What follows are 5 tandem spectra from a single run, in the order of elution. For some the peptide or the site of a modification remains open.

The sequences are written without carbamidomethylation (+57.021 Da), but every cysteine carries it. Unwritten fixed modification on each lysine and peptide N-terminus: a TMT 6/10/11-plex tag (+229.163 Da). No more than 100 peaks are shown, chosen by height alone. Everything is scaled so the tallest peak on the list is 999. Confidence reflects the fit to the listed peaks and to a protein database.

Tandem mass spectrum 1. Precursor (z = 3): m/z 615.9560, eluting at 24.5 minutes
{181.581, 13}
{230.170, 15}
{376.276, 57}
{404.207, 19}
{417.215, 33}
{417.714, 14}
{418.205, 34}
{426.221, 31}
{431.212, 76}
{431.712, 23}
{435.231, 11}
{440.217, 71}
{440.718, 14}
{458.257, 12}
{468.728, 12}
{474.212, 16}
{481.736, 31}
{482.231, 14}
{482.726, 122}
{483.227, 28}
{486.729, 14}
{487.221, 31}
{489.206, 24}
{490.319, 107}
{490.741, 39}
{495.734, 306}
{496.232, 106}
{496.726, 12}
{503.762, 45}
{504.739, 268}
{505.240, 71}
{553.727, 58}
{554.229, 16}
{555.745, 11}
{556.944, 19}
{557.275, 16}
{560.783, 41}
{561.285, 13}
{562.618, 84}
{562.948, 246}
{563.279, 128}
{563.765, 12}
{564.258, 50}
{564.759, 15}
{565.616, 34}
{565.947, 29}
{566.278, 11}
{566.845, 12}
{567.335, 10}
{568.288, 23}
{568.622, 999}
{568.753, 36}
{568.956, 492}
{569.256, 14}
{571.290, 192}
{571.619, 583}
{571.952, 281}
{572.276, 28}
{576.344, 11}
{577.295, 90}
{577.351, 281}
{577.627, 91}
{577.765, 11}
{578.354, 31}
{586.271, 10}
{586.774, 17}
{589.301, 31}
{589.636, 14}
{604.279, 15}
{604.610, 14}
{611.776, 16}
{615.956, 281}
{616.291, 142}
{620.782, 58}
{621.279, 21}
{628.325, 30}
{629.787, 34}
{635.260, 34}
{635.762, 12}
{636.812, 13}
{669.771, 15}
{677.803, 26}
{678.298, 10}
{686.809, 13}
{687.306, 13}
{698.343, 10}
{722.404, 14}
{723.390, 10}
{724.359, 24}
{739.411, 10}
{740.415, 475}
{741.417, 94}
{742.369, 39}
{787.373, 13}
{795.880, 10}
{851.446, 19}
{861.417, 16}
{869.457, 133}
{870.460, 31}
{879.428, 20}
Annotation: 230.170 [whole tag]; 376.276 [y1]; 435.231 [y5(2+)]; 440.217 [b6-H3PO4(2+)]; 440.718 [b6-H3PO4(2+) 13C]; 458.257 [b2]; 489.206 [b6(2+)]; 490.319 [y2]; 503.762 [y6(2+)]; 504.739 [b7-H3PO4(2+)]; 505.240 [b7-H3PO4(2+) 13C]; 553.727 [b7(2+)]; 554.229 [b7(2+) 13C]; 560.783 [y7(2+)]; 561.285 [y7(2+) 13C]; 577.351 [y3]; 578.354 [y3 13C]; 586.271 [b8-H3PO4(2+)]; 615.956 [prec(3+)]; 616.291 [prec(3+) 13C]; 628.325 [b4-H3PO4]; 629.787 [b9-H3PO4(2+)]; 635.260 [b8(2+)]; 635.762 [b8(2+) 13C]; 669.771 [b9-H2O(2+)]; 686.809 [b10-H3PO4(2+)]; 687.306 [b10-H3PO4(2+) 13C]; 722.404 [y4-H2O]; 723.390 [y4-NH3]; 740.415 [y4]; 741.417 [y4 13C]; 742.369 [b5-H3PO4]; 851.446 [y5-H2O]; 869.457 [y5]; 870.460 [y5 13C]; 879.428 [b6-H3PO4]
Likeliest peptide: NNTS[Phospho]NHEYSNK 70%; or NNT[Phospho]SNHEYSNK 30%
Positional isomers that this scan does not fully resolve.

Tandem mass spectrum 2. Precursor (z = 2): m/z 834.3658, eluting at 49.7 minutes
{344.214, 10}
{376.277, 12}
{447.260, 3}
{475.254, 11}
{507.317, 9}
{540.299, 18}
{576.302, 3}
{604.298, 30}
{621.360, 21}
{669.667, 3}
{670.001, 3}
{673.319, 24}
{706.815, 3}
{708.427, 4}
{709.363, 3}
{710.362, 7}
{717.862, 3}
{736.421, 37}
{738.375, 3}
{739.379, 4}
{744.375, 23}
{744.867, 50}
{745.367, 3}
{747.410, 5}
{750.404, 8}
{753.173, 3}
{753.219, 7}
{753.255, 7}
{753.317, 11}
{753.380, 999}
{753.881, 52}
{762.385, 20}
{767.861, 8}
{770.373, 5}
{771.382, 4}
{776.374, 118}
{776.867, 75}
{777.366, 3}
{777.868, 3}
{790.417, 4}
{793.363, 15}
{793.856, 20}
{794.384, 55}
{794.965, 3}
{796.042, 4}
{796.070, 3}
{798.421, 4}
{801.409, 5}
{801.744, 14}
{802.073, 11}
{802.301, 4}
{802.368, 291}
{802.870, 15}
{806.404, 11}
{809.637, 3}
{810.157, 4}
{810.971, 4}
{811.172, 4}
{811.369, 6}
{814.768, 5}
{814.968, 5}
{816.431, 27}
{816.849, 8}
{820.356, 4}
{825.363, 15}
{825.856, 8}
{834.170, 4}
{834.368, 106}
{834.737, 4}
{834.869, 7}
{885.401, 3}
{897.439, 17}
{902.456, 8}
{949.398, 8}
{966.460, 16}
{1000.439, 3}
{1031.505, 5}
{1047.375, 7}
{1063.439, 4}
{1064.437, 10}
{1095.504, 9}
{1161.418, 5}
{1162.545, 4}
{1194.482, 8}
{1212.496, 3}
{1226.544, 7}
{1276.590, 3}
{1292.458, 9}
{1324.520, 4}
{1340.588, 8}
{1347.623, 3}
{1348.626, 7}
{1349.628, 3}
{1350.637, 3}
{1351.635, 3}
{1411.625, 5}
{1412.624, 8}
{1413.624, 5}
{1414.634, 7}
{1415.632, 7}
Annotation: 344.214 [b1]; 376.277 [y1]; 447.260 [a2]; 475.254 [b2]; 507.317 [y2]; 576.302 [a3]; 604.298 [b3]; 621.360 [y3]; 673.319 [b4-H3PO4]; 750.404 [y4]; 802.368 [prec-CH4SO(2+)]; 802.870 [prec-CH4SO(2+) 13C]; 820.356 [b5-H3PO4]; 825.363 [prec-H2O(2+)]; 834.368 [prec(2+)]; 834.869 [prec(2+) 13C]; 897.439 [y5]; 949.398 [b6-H3PO4]; 966.460 [y6-H3PO4]; 1000.439 [y6-CH4SO]; 1047.375 [b6]; 1063.439 [b7-H3PO4]; 1064.437 [y6]; 1095.504 [y7-H3PO4]; 1161.418 [b7]; 1194.482 [b8-H3PO4]; 1226.544 [y8-H3PO4]; 1292.458 [b8]; 1324.520 [y8]
Likeliest peptide: NMES[Phospho]M[Oxidation]ENMK 85%

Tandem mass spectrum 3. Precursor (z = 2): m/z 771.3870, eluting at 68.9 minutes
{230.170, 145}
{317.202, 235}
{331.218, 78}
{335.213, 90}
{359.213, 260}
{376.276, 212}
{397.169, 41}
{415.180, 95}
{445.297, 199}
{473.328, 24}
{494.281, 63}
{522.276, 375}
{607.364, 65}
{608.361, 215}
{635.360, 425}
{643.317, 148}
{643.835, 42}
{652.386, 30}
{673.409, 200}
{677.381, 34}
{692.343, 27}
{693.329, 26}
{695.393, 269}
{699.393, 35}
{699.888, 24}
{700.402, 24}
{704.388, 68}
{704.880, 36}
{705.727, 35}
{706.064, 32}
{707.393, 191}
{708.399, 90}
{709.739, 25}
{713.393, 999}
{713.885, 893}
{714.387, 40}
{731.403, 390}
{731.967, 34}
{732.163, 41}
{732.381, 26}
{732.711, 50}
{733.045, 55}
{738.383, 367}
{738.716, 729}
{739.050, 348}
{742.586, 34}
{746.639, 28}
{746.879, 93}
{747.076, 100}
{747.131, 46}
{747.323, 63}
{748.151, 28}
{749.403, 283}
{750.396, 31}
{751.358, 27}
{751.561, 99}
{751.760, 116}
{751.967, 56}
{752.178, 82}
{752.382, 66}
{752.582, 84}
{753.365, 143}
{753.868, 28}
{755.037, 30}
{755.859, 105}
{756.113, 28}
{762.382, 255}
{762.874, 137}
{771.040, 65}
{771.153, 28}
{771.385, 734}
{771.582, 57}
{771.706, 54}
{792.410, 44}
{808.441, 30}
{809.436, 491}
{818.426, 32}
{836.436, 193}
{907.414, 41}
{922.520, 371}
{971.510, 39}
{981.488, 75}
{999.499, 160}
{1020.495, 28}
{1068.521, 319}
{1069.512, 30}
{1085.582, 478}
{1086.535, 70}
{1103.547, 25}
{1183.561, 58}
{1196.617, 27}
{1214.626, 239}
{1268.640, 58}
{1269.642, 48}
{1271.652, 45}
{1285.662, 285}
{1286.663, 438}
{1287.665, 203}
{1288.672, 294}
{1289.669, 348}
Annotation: 230.170 [whole tag]; 331.218 [a1]; 359.213 [b1]; 376.276 [y1]; 445.297 [y2-H3PO4]; 494.281 [a2]; 522.276 [b2]; 607.364 [a3]; 608.361 [y3-H3PO4]; 635.360 [b3]; 695.393 [y4-H3PO4]; 732.381 [b4-NH3]; 749.403 [b4]; 762.382 [prec-H2O(2+)]; 762.874 [prec-NH3(2+)]; 771.385 [prec(2+)]; 808.441 [a5]; 809.436 [y5-H3PO4]; 818.426 [b5-H2O]; 836.436 [b5]; 907.414 [y5]; 922.520 [y6-H3PO4]; 971.510 [a6]; 981.488 [b6-H2O]; 999.499 [b6]; 1020.495 [y6]; 1068.521 [b7-H3PO4]; 1085.582 [y7-H3PO4]; 1183.561 [y7]
Likeliest peptide: EYLNSYS[Phospho]K 99%

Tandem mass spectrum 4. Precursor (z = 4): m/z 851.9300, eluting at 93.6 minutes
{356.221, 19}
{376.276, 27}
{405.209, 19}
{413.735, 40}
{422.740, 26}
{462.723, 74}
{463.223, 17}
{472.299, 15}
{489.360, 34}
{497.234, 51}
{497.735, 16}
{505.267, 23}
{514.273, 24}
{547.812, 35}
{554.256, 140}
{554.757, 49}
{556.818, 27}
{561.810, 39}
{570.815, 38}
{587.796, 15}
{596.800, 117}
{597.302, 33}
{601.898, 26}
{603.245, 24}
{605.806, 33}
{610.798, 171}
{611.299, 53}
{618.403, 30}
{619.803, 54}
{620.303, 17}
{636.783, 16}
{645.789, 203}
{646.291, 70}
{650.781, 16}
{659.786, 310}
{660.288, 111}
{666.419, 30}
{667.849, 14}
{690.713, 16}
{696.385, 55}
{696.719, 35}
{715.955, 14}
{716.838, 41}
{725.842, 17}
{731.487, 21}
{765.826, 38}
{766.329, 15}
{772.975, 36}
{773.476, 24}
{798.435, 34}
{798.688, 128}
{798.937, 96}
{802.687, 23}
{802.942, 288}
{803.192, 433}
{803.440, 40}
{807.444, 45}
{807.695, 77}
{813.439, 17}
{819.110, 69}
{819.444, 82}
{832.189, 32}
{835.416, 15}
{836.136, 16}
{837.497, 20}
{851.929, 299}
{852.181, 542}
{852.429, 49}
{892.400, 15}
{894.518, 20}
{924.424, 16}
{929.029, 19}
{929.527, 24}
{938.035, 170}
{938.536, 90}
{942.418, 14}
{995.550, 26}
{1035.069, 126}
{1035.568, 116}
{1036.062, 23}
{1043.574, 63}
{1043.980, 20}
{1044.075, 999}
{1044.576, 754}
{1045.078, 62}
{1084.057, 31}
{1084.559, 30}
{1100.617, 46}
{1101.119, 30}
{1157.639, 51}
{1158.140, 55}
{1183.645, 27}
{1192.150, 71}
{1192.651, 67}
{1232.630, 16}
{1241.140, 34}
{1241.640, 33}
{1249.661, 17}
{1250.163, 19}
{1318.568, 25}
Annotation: 356.221 [b4-H3PO4(2+)]; 376.276 [y1]; 405.209 [b4(2+)]; 413.735 [b5-H3PO4(2+)]; 462.723 [b5(2+)]; 463.223 [b5(2+) 13C]; 472.299 [b2]; 489.360 [y2]; 497.234 [b6-H3PO4(2+)]; 497.735 [b6-H3PO4(2+) 13C]; 554.256 [b7-H3PO4(2+)]; 554.757 [b7-H3PO4(2+) 13C]; 601.898 [y6(2+)]; 603.245 [b7(2+)]; 610.798 [b8-H3PO4(2+)]; 611.299 [b8-H3PO4(2+) 13C]; 618.403 [y3]; 650.781 [b8-H2O(2+)]; 659.786 [b8(2+)]; 660.288 [b8(2+) 13C]; 666.419 [y7(2+)]; 696.385 [y14(3+)]; 696.719 [y14(3+) 13C]; 715.955 [y8(2+)]; 716.838 [b10-H3PO4(2+)]; 731.487 [y4]; 765.826 [b10(2+)]; 766.329 [b10(2+) 13C]; 772.975 [y9(2+)]; 773.476 [y9(2+) 13C]; 837.497 [y10(2+)]; 851.929 [prec(4+)]; 852.181 [prec(4+) 13C]; 852.429 [prec(4+) 13C2]; 894.518 [y11(2+)]; 929.029 [y12-H2O(2+)]; 929.527 [y12-NH3(2+)]; 938.035 [y12(2+)]; 938.536 [y12(2+) 13C]; 995.550 [y13(2+)]; 1035.069 [y14-H2O(2+)]; 1035.568 [y14-H2O(2+) 13C]; 1036.062 [y14-H2O(2+) 13C2]; 1044.075 [y14(2+)]; 1044.576 [y14(2+) 13C]; 1045.078 [y14(2+) 13C2]; 1100.617 [y15(2+)]; 1101.119 [y15(2+) 13C]; 1157.639 [y16(2+)]; 1158.140 [y16(2+) 13C]; 1192.150 [y17-H3PO4(2+)]; 1192.651 [y17-H3PO4(2+) 13C]; 1232.630 [y17-NH3(2+)]; 1241.140 [y17(2+)]; 1241.640 [y17(2+) 13C]; 1249.661 [y18-H3PO4(2+)]; 1250.163 [y18-H3PO4(2+) 13C]; 1318.568 [b8]
Likeliest peptide: IERT[Phospho]DS[Phospho]NIPDSNENVENKIEIK 99%

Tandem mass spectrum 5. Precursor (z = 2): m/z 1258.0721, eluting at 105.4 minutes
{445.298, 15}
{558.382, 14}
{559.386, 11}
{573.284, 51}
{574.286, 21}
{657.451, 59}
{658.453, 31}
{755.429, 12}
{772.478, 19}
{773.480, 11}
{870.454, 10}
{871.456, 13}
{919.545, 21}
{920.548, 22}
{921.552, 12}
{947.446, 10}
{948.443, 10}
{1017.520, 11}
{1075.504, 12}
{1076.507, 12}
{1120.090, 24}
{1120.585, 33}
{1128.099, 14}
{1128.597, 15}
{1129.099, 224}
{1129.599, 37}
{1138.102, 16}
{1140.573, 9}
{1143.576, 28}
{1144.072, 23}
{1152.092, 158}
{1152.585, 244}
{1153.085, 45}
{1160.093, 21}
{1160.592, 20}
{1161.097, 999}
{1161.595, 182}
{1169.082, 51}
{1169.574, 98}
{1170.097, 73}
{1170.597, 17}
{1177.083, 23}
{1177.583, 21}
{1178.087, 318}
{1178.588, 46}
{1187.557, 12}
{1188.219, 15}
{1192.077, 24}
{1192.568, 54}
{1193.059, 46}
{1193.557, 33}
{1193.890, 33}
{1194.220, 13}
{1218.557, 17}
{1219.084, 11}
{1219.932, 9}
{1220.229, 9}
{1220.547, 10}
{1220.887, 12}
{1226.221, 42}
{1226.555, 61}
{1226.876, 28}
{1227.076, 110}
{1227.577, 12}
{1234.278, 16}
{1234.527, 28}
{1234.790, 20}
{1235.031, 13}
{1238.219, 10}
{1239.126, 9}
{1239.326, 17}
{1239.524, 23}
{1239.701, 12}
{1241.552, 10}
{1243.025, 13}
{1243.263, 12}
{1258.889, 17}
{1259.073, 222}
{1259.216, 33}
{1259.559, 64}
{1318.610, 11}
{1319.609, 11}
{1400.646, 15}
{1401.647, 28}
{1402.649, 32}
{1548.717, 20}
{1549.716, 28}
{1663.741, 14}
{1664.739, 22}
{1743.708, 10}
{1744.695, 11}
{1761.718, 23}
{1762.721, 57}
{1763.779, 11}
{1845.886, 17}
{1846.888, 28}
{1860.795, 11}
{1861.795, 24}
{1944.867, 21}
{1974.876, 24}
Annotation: 445.298 [y2-H3PO4]; 558.382 [y3-H3PO4]; 573.284 [b3]; 574.286 [b3 13C]; 657.451 [y4-H3PO4]; 658.453 [y4-H3PO4 13C]; 755.429 [y4]; 772.478 [y5-H3PO4]; 773.480 [y5-H3PO4 13C]; 870.454 [y5]; 919.545 [y6-H3PO4]; 920.548 [y6-H3PO4 13C]; 921.552 [y6-H3PO4 13C2]; 947.446 [b6]; 948.443 [b6 13C]; 1017.520 [y6]; 1075.504 [b7]; 1076.507 [b7 13C]; 1400.646 [b10-H3PO4]; 1664.739 [y11-H2O]
Likeliest peptide: NNDM[Oxidation]LNQQNT[Phospho]FDVIS[Phospho]K 90%

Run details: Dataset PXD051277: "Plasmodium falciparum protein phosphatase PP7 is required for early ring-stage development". Sample from Plasmodium falciparum 3D7. The study examines the role of the calcium-dependent phosphatase PP7 in asexual blood-stage Plasmodium falciparum using a rapamycin-inducible DiCre gene disruption line. Schizonts from vehicle (DMSO) and rapamycin-treated PP7-HA:loxP parasites (five replicates each) were pooled into one TMT10plex set for phosphoproteomics, so each run mixes both conditions. Sample conditions: strain: 3D7 DiCre PP7-HA:loxP; material: schizonts (saponin-lysed parasite pellet); medium: RPMI 1640 with Albumax II in human erythrocytes; extract: SMOAC phosphopeptide enrichment, basic reversed-phase fractionation; tmt channels: vehicle (DMSO) vs rapamycin-induced PP7 disruption, 5 each; fraction: fraction 4. The digestion used trypsin. Acquisition: CID on Orbitrap Eclipse.